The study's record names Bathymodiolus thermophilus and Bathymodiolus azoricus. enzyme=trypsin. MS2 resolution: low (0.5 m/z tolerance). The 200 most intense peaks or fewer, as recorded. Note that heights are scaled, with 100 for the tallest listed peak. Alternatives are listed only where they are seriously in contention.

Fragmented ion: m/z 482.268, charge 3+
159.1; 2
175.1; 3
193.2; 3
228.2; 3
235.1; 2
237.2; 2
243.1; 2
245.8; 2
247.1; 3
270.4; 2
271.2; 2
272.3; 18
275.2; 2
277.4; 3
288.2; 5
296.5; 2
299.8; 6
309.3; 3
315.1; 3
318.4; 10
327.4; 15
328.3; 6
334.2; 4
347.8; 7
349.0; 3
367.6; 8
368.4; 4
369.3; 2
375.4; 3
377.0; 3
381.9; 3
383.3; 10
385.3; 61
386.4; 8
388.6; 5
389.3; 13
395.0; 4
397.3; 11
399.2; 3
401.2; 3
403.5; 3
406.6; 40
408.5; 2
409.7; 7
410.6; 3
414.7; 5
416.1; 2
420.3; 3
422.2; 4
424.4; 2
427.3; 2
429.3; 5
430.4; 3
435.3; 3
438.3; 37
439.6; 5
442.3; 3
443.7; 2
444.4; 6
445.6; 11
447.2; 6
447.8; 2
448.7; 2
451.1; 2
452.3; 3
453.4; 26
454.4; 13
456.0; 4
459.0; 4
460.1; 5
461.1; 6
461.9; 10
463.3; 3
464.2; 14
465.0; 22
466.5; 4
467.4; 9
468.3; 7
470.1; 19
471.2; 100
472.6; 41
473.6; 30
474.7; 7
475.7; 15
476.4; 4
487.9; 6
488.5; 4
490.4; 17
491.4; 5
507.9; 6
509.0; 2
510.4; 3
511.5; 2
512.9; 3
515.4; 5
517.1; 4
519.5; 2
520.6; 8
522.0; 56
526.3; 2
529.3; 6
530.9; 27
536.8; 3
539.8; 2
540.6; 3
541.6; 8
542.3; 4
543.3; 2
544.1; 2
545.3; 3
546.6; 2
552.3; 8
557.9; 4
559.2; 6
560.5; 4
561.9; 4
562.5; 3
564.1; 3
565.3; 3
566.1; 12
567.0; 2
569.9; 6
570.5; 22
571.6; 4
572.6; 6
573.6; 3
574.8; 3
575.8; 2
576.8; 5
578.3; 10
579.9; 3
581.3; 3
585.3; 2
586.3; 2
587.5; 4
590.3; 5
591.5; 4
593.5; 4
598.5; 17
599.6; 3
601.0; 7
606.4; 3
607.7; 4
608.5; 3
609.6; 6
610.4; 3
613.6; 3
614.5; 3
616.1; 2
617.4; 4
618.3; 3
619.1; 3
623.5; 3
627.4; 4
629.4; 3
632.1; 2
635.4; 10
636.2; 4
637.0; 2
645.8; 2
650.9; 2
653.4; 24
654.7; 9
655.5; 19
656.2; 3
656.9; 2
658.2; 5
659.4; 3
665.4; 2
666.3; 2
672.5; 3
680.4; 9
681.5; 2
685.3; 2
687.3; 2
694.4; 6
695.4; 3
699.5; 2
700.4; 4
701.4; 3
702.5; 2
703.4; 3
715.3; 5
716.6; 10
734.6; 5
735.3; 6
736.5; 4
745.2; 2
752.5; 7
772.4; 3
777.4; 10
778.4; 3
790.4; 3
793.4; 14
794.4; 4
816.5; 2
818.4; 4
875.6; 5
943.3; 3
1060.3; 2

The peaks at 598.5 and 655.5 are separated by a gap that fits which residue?
Observed 57.0, residue mass 57.0, matched to glycine (G).

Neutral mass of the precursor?
In daltons, 1443.782, from (m/z − 1.00728) × 3.

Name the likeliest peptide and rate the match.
{"GGTVGVVGYGGGVIPR": "high"}

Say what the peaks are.
471.2 b6
385.3 y3
522.0 b13-H2O^2+
472.6 b12-H2O^2+
438.3 y9^2+
530.9 b13^2+
570.5 b7
655.5 y7
272.3 y2
598.5 y6
566.1 y12^2+
467.4 y4-NH3
541.6 y5
386.4 y3 isotope
571.6 b7 isotope
599.6 y6 isotope